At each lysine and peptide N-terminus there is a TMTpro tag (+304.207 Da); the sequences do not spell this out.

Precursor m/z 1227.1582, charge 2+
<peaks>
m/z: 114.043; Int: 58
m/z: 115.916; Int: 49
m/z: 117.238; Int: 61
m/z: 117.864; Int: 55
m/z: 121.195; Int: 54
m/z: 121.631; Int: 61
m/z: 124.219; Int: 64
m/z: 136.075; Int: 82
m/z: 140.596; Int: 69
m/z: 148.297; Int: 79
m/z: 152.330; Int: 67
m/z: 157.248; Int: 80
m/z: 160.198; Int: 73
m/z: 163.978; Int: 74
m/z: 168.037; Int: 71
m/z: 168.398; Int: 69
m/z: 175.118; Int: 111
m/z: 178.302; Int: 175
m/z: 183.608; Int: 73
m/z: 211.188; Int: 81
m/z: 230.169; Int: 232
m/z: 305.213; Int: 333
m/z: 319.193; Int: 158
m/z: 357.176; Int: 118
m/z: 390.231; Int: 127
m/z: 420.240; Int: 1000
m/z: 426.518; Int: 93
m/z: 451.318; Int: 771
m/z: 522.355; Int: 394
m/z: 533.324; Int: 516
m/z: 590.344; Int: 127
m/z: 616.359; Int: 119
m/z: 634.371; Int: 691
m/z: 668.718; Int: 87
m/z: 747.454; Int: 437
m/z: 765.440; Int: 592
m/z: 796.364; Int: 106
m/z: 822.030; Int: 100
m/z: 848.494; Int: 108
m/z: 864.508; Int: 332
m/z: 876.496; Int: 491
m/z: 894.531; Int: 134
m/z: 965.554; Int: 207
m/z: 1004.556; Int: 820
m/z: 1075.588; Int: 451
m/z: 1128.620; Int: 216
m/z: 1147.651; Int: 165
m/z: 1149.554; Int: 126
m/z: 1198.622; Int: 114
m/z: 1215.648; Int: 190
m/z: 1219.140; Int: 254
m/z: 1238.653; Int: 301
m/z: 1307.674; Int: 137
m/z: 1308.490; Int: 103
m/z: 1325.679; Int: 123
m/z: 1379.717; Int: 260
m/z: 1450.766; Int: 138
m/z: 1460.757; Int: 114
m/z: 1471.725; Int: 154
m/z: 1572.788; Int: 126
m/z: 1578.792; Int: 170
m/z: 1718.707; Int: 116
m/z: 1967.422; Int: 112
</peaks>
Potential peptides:
1) DLTLEQAYSYTVENAK: secure
Chemical formula: C97[13C]14H175N21[15N]4O36
Monoisotopic mass: 2452.2983 Da
Error: +1.5 ppm
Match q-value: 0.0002
Protein: Tryptophan--tRNA ligase, cytoplasmic (Wars1, P32921)
Location: 209-224
Precursor neutral mass: 2452.302 Da
Order not shown by the fragments: E13-N14
Assigned peaks:
mz,ion
136.075,imm Y
305.213,cleaved tag
420.240,b1
451.318,y1
522.355,y2
533.324,b2
616.359,b3-H2O
634.371,b3
747.454,b4
765.440,y4
864.508,y5
876.496,b5
965.554,y6
1004.556,b6
1075.588,b7
1128.620,y7
1198.622,y8-NH3
1215.648,y8
1238.653,b8
1307.674,b9-H2O
1325.679,b9
1471.725,b10-NH3

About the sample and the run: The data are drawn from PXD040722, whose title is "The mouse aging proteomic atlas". Organism(s): Mus musculus. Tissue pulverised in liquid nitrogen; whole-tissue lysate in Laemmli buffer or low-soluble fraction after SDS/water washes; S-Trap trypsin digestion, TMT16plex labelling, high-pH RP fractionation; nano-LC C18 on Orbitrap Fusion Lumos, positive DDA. Recorded for this sample: strain: C57BL/6J; genotype: wild type; mixed in run: ages 6, 15, 24 and 30 months. Proteins were cut into peptides with trypsin. Instrument used: Orbitrap Fusion Lumos.